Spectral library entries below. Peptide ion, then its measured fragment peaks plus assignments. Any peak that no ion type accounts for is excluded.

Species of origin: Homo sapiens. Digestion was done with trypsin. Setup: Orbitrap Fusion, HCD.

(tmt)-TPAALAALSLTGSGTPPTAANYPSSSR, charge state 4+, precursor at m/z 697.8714
mass: 570.343; ab: 100; ann: b4 | mass: 533.266; ab: 86; ann: y5 | mass: 683.426; ab: 76; ann: b5 | mass: 825.500; ab: 74; ann: b7 | mass: 624.301; ab: 68; ann: y12²⁺ |
mass: 754.464; ab: 65; ann: b6 | mass: 1150.544; ab: 48; ann: y11 | mass: 1247.597; ab: 42; ann: y12 | mass: 810.370; ab: 30; ann: y7 | mass: 881.406; ab: 28; ann: y8 |
mass: 952.445; ab: 25; ann: y9 | mass: 1007.611; ab: 23; ann: b9-H2O | mass: 1053.493; ab: 23; ann: y10 | mass: 254.149; ab: 19; ann: internal ALS-H2O | mass: 331.217; ab: 17; ann: b1 |
mass: 136.075; ab: 16; ann: Y immonium | mass: 938.586; ab: 15; ann: b8 | mass: 575.774; ab: 13; ann: y11²⁺ | mass: 201.122; ab: 12; ann: internal LS | mass: 516.240; ab: 12; ann: y5-NH3 |
mass: 615.296; ab: 11; ann: y12-H2O²⁺ | mass: 175.118; ab: 11; ann: y1 | mass: 173.128; ab: 10; ann: internal LS-CO | mass: 499.310; ab: 10; ann: b3 | mass: 296.159; ab: 10; ann: internal TPP |
mass: 367.194; ab: 10; ann: internal PPTA | mass: 278.149; ab: 9; ann: internal TPP-H2O | mass: 1025.622; ab: 9; ann: b9 | mass: 438.236; ab: 9; ann: internal PPTAA | mass: 1133.521; ab: 8; ann: y11-NH3 |
mass: 552.272; ab: 8; ann: internal PPTAAN | mass: 267.137; ab: 8; ann: y5²⁺ | mass: 436.212; ab: 8; ann: y4 | mass: 171.112; ab: 8; ann: internal TP-CO | mass: 199.107; ab: 8; ann: internal TP |
mass: 181.096; ab: 7; ann: internal TP-H2O | mass: 215.138; ab: 7; ann: internal LT | mass: 252.134; ab: 7; ann: internal PTA-H2O | mass: 230.169; ab: 7; ann: intact tag | mass: 302.171; ab: 7; ann: internal SLT |
mass: 159.076; ab: 6; ann: internal TG | mass: 257.123; ab: 6; ann: internal AAN | mass: 185.127; ab: 6; ann: internal AL | mass: 1132.531; ab: 6; ann: y11-H2O | mass: 195.112; ab: 6; ann: internal PP |
mass: 143.082; ab: 5; ann: internal AA | mass: 272.158; ab: 5; ann: internal ALS | mass: 228.098; ab: 5; ann: internal TGS-H2O | mass: 655.434; ab: 5; ann: a5 | mass: 284.159; ab: 5; ann: internal SLT-H2O |
mass: 183.112; ab: 5; ann: internal LS-H2O | mass: 793.345; ab: 5; ann: y7-NH3 | mass: 157.133; ab: 5; ann: internal AL-CO | mass: 515.256; ab: 4; ann: y5-H2O | mass: 341.181; ab: 4; ann: internal PTAA |
mass: 1229.593; ab: 4; ann: y12-H2O | mass: 455.222; ab: 4; ann: internal PTAAN | mass: 303.129; ab: 4; ann: internal TGSG | mass: 145.061; ab: 4; ann: internal GS | mass: 186.087; ab: 4; ann: internal AN |
mass: 270.145; ab: 3; ann: internal PTA | mass: 542.351; ab: 3; ann: a4 | mass: 246.107; ab: 3; ann: internal TGS | mass: 864.384; ab: 3; ann: y8-NH3 | mass: 158.092; ab: 3; ann: y1-NH3 |
mass: 262.151; ab: 3; ann: y2 | mass: 256.165; ab: 3; ann: internal AAL | mass: 1035.484; ab: 3; ann: y10-H2O
Assignment confidence: very high, 99%

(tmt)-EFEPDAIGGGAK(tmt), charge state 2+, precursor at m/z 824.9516
mass: 230.170; ab: 100; ann: intact tag | mass: 635.323; ab: 76; ann: b3 | mass: 618.376; ab: 62; ann: y5 | mass: 359.212; ab: 61; ann: b1 | mass: 1014.577; ab: 60; ann: y9 |
mass: 847.402; ab: 51; ann: b5 | mass: 802.498; ab: 41; ann: y7 | mass: 506.280; ab: 38; ann: b2 | mass: 607.328; ab: 37; ann: a3 | mass: 376.275; ab: 30; ann: y1 |
mass: 918.439; ab: 26; ann: b6 | mass: 331.217; ab: 25; ann: a1 | mass: 731.461; ab: 19; ann: y6 | mass: 561.355; ab: 17; ann: y4 | mass: 478.286; ab: 16; ann: a2 |
mass: 1031.522; ab: 16; ann: b7 | mass: 504.333; ab: 14; ann: y3 | mass: 284.124; ab: 12; ann: internal PDA | mass: 1290.683; ab: 10; ann: y11 | mass: 1143.617; ab: 10; ann: y10 |
mass: 213.087; ab: 10; ann: internal PD | mass: 447.313; ab: 10; ann: y2 | mass: 815.947; ab: 7; ann: precursor-H2O²⁺ | mass: 1088.544; ab: 6; ann: b8 | mass: 1202.597; ab: 5; ann: b10 |
mass: 1003.532; ab: 5; ann: a7 | mass: 890.444; ab: 4; ann: a6 | mass: 1125.615; ab: 4; ann: y10-H2O | mass: 996.570; ab: 3; ann: y9-H2O | mass: 829.395; ab: 3; ann: b5-H2O |
mass: 397.208; ab: 2; ann: internal PDAI | mass: 1272.676; ab: 2; ann: y11-H2O | mass: 120.081; ab: 2; ann: F immonium | mass: 277.118; ab: 2; ann: internal FE
Assignment confidence: very high, 99%